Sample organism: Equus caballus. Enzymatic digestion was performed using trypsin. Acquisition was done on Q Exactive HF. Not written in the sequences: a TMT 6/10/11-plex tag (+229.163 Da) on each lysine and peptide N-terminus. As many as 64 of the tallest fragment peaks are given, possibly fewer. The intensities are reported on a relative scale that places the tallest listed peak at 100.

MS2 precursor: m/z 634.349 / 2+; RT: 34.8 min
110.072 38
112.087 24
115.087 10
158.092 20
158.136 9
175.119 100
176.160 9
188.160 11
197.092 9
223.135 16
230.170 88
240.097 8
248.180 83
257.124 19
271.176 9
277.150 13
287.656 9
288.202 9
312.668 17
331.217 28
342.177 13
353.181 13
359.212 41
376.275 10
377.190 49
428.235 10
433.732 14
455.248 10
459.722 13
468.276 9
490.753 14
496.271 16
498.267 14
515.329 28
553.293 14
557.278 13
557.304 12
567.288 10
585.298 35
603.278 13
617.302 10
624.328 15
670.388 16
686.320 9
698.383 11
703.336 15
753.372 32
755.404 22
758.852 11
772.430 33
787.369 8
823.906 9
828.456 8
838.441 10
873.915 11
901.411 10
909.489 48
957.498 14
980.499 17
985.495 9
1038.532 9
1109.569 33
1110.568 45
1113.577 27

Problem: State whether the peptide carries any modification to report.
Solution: No reportable modification.

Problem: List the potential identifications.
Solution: EHGAELNLR
Confidence: very strong, 99%

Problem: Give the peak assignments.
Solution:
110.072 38 immonium H
112.087 24 immonium R-NH3
115.087 10 unassigned
158.092 20 y1-NH3
158.136 9 unassigned
175.119 100 y1
176.160 9 unassigned
188.160 11 unassigned
197.092 9 unassigned
223.135 16 unassigned
230.170 88 cleaved tag
240.097 8 unassigned
248.180 83 unassigned
257.124 19 unassigned
271.176 9 y2-NH3
277.150 13 unassigned
287.656 9 unassigned
288.202 9 y2
312.668 17 b4++
331.217 28 a1
342.177 13 unassigned
353.181 13 unassigned
359.212 41 b1
376.275 10 unassigned
377.190 49 b5++
428.235 10 unassigned
433.732 14 b6++
455.248 10 y8++
459.722 13 unassigned
468.276 9 a2
490.753 14 b7++
496.271 16 b2
498.267 14 unassigned
515.329 28 y4
553.293 14 b3
557.278 13 unassigned
557.304 12 unassigned
567.288 10 unassigned
585.298 35 unassigned
603.278 13 unassigned
617.302 10 unassigned
624.328 15 b4
670.388 16 unassigned
686.320 9 unassigned
698.383 11 y6-NH3
703.336 15 unassigned
753.372 32 b5
755.404 22 y7-NH3
758.852 11 unassigned
772.430 33 y7
787.369 8 unassigned
823.906 9 unassigned
828.456 8 unassigned
838.441 10 unassigned
873.915 11 unassigned
901.411 10 unassigned
909.489 48 y8
957.498 14 unassigned
980.499 17 b7
985.495 9 unassigned
1038.532 9 unassigned
1109.569 33 unassigned
1110.568 45 unassigned
1113.577 27 unassigned

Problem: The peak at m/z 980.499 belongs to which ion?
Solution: The peak at m/z 980.499 comes from b7, that is, the first 7 residues (EHGAELN), charge 1+.

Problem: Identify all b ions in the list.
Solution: b1, b2, b3, b4, b5, b6 and b7.

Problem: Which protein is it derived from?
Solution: Glucose-6-phosphate isomerase (GPI, A0A9L0SXU9), residues 107 to 115.

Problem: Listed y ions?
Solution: y1, y2, y4, y7 and y8.